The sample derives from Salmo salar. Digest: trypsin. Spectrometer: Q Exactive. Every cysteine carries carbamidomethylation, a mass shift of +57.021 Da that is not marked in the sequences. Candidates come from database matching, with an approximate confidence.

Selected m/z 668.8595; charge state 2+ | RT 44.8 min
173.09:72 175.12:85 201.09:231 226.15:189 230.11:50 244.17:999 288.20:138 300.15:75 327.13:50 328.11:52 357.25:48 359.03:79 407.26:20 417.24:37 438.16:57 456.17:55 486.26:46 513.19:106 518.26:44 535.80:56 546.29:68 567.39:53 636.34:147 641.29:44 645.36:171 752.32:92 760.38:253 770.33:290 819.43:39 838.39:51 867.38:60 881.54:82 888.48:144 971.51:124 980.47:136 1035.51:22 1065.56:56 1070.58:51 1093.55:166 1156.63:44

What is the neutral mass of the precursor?
Result 1335.704 Da; calc: (m/z − 1.00728) × 2.

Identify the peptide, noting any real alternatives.
[Gln->pyro-Glu]-QDTQGKEPIIPK, 0.99

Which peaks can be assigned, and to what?
226.15,y2-H2O
230.11,TQ internal
244.17,y2
328.11,b3
357.25,y3
438.16,b4-H2O
456.17,b4
513.19,b5
567.39,y5
641.29,b6
752.32,b7-H2O
770.33,b7
867.38,b8
881.54,y8
980.47,b9
1065.56,a10
1093.55,b10
Probably co-isolated: AEVM[Oxidation]KDVEELR (2+), giving y1 175.12, b2 201.09, y2 288.20, b3 300.15, y3 417.24, y4 546.29, y5 645.36, y6 760.38, y8 1035.51